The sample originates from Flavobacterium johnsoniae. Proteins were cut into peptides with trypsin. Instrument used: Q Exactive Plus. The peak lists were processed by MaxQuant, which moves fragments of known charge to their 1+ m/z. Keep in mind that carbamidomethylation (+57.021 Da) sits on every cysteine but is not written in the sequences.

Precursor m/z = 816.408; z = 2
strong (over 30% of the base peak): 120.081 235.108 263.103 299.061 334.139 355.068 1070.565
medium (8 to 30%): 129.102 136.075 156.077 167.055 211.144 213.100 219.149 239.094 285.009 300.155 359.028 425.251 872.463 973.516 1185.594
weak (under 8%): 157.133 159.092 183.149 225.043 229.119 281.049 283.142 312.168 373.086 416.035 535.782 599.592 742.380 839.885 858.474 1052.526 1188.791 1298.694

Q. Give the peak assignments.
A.
156.077,y1
213.100,y2
312.168,y3
425.251,y4
872.463,y8
973.516,y9
1070.565,y10
535.782,y10²⁺
1185.594,y11
263.103,b2
334.139,b3
235.108,a2
229.119,int. ID
300.155,int. AID
120.081,immonium F
136.075,immonium Y

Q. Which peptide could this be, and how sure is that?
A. DFAIDPTGNYLLVGH
Confidence: 99%

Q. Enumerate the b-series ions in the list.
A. b2 and b3.